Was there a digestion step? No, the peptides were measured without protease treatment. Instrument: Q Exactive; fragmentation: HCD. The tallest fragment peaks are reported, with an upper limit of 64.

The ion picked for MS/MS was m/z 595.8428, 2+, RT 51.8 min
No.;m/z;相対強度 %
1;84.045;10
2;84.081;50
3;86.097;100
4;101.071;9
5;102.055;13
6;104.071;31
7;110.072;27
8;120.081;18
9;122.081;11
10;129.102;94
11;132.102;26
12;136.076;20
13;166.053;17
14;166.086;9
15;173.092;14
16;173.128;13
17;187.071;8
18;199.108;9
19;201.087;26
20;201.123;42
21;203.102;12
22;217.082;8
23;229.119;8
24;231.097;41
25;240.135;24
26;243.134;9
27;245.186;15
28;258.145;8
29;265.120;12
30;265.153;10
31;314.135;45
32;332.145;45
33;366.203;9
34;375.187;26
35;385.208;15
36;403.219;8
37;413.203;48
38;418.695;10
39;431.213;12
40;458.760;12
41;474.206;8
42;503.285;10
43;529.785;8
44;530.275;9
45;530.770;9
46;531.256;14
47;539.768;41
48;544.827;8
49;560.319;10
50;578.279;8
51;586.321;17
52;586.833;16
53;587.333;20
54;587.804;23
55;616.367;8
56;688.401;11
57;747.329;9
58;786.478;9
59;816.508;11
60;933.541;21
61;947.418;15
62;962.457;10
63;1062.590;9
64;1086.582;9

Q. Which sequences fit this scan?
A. {"KEFGLLKPTSA": "very high, 99%"}

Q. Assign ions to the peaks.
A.
y(4): 375.187
y(5): 503.285
y(6): 616.367
y(8): 786.478
y(9): 933.541
y(10): 1062.590
b(2): 258.145
b(6): 688.401
b(7): 816.508
y(9)-17^2+: 458.760
b(2)-18: 240.135
parent-18^2+: 586.833
parent-17^2+: 587.333
immonium E-18: 84.045
immonium K-17: 84.081
immonium L/I: 86.097
immonium E: 102.055
immonium F: 120.081